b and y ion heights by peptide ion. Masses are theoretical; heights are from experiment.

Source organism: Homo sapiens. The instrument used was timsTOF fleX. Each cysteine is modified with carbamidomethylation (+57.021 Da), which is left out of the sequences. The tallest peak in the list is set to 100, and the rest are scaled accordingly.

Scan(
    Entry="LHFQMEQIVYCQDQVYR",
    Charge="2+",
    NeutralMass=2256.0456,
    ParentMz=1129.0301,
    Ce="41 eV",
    peak_list=[(657.318,86,"b(5)"),(786.360,44,"b(6)"),(914.419,17,"b(7)"),(968.425,31,"y(7)"),(1027.503,62,"b(8)"),(1126.571,64,"b(9)"),(1131.489,14,"y(8)"),(1230.557,100,"y(9)")]
)

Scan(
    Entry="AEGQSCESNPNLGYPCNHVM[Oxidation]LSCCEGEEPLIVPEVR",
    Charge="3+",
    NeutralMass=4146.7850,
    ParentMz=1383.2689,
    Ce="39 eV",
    peak_list=[(500.283,42,"y(4)"),(922.572,54,"y(8)"),(963.347,80,"b(9)"),(1135.534,100,"y(19)++"),(1287.527,59,"b(12)"),(1321.098,76,"y(22)++")]
)

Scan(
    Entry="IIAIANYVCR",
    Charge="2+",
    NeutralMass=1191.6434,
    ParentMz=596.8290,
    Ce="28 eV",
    peak_list=[(411.297,68,"b(4)"),(434.218,40,"y(3)"),(482.334,21,"b(5)"),(597.281,70,"y(4)"),(711.324,55,"y(5)"),(759.440,22,"b(7)"),(782.361,73,"y(6)"),(895.445,61,"y(7)"),(966.483,100,"y(8)")]
)

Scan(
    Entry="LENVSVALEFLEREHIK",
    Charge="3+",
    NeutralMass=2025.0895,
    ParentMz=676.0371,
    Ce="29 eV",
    peak_list=[(357.177,62,"b(3)"),(456.245,42,"b(4)"),(657.364,54,"y(10)++"),(692.883,50,"y(11)++"),(785.933,52,"y(13)++"),(811.442,18,"y(6)"),(835.467,66,"y(14)++"),(892.489,22,"y(15)++"),(924.526,39,"y(7)"),(957.010,100,"y(16)++"),(1384.758,58,"y(11)")]
)